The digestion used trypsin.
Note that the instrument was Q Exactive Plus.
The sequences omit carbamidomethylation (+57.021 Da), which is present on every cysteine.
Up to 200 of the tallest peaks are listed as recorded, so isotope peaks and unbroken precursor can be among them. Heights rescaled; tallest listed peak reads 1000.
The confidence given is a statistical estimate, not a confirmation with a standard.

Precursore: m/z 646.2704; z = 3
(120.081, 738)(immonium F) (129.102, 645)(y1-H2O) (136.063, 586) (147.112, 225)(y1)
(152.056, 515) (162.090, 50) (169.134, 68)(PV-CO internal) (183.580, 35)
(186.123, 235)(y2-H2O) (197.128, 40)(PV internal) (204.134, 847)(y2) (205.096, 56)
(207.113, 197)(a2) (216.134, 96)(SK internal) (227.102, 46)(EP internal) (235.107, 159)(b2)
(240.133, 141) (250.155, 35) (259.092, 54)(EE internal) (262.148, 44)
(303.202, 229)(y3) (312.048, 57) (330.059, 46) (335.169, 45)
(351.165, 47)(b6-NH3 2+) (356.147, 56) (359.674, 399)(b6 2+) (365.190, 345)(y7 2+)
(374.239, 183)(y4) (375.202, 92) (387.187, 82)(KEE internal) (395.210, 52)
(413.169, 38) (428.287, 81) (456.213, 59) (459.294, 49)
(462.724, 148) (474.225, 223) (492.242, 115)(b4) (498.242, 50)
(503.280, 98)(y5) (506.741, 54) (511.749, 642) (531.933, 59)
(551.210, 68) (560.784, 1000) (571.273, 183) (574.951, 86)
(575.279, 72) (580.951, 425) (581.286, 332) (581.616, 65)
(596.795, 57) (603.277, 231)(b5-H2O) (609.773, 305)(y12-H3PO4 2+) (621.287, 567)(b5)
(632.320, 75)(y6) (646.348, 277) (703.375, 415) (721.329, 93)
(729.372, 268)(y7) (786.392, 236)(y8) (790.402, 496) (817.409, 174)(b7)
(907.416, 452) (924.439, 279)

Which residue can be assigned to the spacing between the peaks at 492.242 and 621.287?
The spacing comes out at 129.045. That corresponds to glutamate (E), residue mass 129.043.

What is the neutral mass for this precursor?
1935.789 Da, found by subtracting 1.00728 from the m/z and multiplying the difference by 3.

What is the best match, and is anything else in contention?
- FSKEEPVS[Phospho]S[Phospho]GPEEAVGK | 99%

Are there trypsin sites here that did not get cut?
missed=1; after K3.

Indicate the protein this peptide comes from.
Nucleolar protein 56 (NOP56, O00567), residues 562 to 578.

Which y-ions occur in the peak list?
y1, y2, y3, y4, y5, y6, y7 and y8.

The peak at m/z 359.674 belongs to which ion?
That's b6 2+ at m/z 359.674, in other words the first 6 residues (FSKEEP), charge 2+.